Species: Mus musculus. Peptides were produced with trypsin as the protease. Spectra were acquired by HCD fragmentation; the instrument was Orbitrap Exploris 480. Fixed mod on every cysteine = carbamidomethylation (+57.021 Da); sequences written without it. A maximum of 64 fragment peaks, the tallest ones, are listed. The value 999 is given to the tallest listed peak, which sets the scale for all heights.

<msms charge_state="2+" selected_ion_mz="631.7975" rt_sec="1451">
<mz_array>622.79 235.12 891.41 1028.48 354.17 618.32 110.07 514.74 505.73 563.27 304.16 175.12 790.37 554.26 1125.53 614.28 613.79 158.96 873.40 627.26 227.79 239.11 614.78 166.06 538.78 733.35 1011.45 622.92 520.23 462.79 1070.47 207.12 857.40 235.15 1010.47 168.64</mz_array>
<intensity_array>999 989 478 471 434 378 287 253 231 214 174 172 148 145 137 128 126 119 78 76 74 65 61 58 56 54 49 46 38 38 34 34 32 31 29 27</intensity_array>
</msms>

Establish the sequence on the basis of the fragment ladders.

Since the precursor at m/z 631.7975 has charge 2+, its neutral mass is 1261.580 Da.

y fragments, read from the C-terminus, starting with one water and one proton (19.018):
y1 175.12: +156.10 = R
y2 304.16: +129.04 = E
y ion 618.32: +314.16 = a gap (could be K + W, in either order)
y ion 733.35: +115.03 = D
y ion 790.37: +57.02 = G
y ion 891.41: +101.04 = T
y ion 1028.48: +137.07 = H
y ion 1125.53: +97.05 = P
Difference between MH+ and the last y ion: 137.06 = H

These singly charged ions give only part of the sequence: HPHTGD[314.16]ER.

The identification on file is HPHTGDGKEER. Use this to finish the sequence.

314.16: GKE, 314.159 by calculation
The peptide's calculated mass is 1261.580 Da.

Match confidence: high, 99%
Marked peaks: Imm-H at 110.07 | y1 at 175.12 | a2 at 207.12 | b2 at 235.12 | int(HT) at 239.11 | y2 at 304.16 | b3-18 at 354.17 | y9-18^2 at 505.73 | y9^2 at 514.74 | y10-18^2 at 554.26 | y10^2 at 563.27 | y5 at 618.32 | precursor-18^2 at 622.79 | b6-18 at 627.26 | y6 at 733.35 | y7 at 790.37 | y8-18 at 873.40 | y8 at 891.41 | y9-18 at 1010.47 | y9-17 at 1011.45 | y9 at 1028.48 | b10-18 at 1070.47 | y10 at 1125.53